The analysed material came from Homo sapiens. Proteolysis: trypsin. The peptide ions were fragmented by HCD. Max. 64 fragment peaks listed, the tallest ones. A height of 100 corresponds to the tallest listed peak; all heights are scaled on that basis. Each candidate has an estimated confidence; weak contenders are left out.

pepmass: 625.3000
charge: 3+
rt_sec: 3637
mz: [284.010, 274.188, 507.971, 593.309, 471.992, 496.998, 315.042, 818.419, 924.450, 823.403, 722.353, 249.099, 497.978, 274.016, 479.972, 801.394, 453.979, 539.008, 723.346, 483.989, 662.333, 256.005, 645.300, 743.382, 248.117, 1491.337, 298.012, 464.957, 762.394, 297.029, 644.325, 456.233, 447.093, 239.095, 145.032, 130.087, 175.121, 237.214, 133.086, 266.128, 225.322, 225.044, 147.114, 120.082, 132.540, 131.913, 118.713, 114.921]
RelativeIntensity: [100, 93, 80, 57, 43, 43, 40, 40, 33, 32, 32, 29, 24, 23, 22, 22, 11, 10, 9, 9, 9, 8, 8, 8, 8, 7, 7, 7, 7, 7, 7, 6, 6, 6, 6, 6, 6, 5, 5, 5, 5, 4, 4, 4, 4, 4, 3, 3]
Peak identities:
274.188 → y2
593.309 → y5
818.419 → b8
924.450 → y8
823.403 → y7
722.353 → y6
249.099 → b2-NH3
801.394 → b8-NH3
662.333 → b6
645.300 → b6-NH3
248.117 → b2-H2O
644.325 → b6-H2O
175.121 → y1
266.128 → b2
120.082 → F immonium
Proposed peptides:
- QHPELGVGMTTEGFDVR as its M+1 isotope	90%
PTMs: none | Intensity explained: 42% | Bond coverage: 9 of 16 | Protein: Intraflagellar transport protein 70A (IFT70A, Q86WT1) | Residues: 221-237 | Precursor neutral mass: 1872.878 Da (M+1 peak)